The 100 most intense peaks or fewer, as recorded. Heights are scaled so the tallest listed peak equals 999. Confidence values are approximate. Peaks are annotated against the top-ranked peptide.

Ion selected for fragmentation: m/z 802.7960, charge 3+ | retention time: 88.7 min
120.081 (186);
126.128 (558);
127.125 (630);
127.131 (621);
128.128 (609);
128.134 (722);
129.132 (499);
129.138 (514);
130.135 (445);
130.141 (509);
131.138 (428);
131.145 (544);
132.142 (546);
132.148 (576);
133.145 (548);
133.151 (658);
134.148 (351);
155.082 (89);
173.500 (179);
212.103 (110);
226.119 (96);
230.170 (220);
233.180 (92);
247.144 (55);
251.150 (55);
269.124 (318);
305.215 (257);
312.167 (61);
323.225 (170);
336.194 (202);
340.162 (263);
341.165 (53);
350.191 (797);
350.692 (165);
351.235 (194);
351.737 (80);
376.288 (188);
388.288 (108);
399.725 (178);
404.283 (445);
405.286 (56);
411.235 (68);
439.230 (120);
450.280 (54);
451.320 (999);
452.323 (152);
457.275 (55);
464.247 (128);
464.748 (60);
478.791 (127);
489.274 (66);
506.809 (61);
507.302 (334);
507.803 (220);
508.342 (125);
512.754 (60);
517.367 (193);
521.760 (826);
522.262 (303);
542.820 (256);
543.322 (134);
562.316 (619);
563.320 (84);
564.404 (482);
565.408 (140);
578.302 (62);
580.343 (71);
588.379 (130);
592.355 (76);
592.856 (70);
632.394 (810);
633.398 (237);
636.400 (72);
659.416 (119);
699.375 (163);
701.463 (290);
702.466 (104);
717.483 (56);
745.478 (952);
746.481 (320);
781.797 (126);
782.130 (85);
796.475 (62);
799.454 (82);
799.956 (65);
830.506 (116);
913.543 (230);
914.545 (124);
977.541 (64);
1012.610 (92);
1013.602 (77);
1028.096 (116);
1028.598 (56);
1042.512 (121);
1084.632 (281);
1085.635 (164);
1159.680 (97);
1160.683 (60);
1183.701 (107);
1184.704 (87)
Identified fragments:
y1 +K[+304.2071] 451.320
y2 +L 564.404
y3 +H 701.463
y3++ 351.235
y4 +E 830.506
y5 +M[+15.9949] 977.541
y5++ 489.274
b1 +[+304.2071]-V 404.283
b2 +I 517.367
b3 +D 632.394
b4 +L 745.478
b9 1084.632
b10 +V 1183.701
y5-CH4SO 913.543
y5-CH4SO++ 457.275
y6-CH4SO 1012.610
y7-CH4SO 1159.680
a1 376.288
a4 717.483
internal PGG 212.103
internal PGGG 269.124
internal PGGGA 340.162
internal PGGGAV 439.230
imm F 120.081
cleaved tag 305.215
reporter ion 126.128
reporter ion 127.125
reporter ion 127.131
reporter ion 128.128
reporter ion 128.134
reporter ion 129.132
reporter ion 129.138
reporter ion 130.135
reporter ion 130.141
reporter ion 131.138
reporter ion 131.145
reporter ion 132.142
reporter ion 132.148
reporter ion 133.145
reporter ion 133.151
reporter ion 134.148
internal PGGGA iso1 341.165
y3++ iso1 351.737
b1 iso1 405.286
y1 iso1 452.323
y2 iso1 565.408
b3 iso1 633.398
y3 iso1 702.466
b4 iso1 746.481
y5-CH4SO iso1 914.545
b9 iso1 1085.635
y7-CH4SO iso1 1160.683
b10 iso1 1184.704
Likeliest peptide: [+304.2071]-VIDLPGGGAVFVM[+15.9949]EHLK[+304.2071]
P(correct): 0.99
Runners-up: none close
Formula: C98[13C]14H182N22[15N]4O29S | Matched intensity: 70% | Bond coverage: 11 of 16 | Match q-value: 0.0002 | Residues whose order the peaks leave open: P5-A9, F11-V12

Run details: Taxon: Rattus norvegicus. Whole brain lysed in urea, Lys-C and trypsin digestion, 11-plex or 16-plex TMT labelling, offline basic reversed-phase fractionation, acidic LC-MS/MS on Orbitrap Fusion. Recorded for this sample: material: whole brain. enzyme=trypsin. Fragmentation: HCD; instrument: Orbitrap Fusion.